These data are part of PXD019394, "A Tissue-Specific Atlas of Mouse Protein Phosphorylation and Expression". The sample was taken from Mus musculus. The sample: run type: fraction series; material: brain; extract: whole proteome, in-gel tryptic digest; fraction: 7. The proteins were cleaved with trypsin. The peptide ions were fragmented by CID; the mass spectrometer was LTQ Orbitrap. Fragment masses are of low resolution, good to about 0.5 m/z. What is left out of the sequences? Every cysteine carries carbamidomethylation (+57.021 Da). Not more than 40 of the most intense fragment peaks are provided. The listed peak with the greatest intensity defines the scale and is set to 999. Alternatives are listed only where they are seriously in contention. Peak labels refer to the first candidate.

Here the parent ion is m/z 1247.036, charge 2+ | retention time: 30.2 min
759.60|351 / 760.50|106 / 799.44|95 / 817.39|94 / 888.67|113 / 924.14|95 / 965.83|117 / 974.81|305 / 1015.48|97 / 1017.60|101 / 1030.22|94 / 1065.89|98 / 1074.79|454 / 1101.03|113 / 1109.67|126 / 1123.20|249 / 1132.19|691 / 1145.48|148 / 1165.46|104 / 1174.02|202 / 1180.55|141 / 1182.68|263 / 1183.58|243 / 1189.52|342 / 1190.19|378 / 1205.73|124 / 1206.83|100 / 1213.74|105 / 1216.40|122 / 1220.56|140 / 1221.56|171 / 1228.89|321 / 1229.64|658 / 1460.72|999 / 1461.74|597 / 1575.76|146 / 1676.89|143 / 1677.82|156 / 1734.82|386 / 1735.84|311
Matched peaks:
mz,ion
759.60,y6
888.67,y7
1017.60,y8
1145.48,y9
1460.72,y12
1575.76,y13
1676.89,y14
924.14,y16^2
974.81,y17^2
1074.79,y19^2
1132.19,y20^2
1189.52,y21^2
817.39,b8
1734.82,b16
1109.67,b20^2
1174.02,b21^2
1030.22,y18-H2O^2
1123.20,y20-H2O^2
799.44,b8-H2O
1015.48,b10-H2O
760.50,y6 13C
1461.74,y12 13C
1677.82,y14 13C
1735.84,b16 13C
Call: DDDAETGLTDGEEKEEPKEEEK (almost certain)
PTMs: none; Calculated monoisotopic mass: 2492.0562 Da; Matched intensity: 67%; Backbone bonds with an ion: 14 of 21; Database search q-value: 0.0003; Protein match: Synaptotagmin-1 (Syt1, P46096); Taxon: Mus musculus; Order not fixed by the main ion series: A4-E5, G7-L8, G11-E13, P17-E20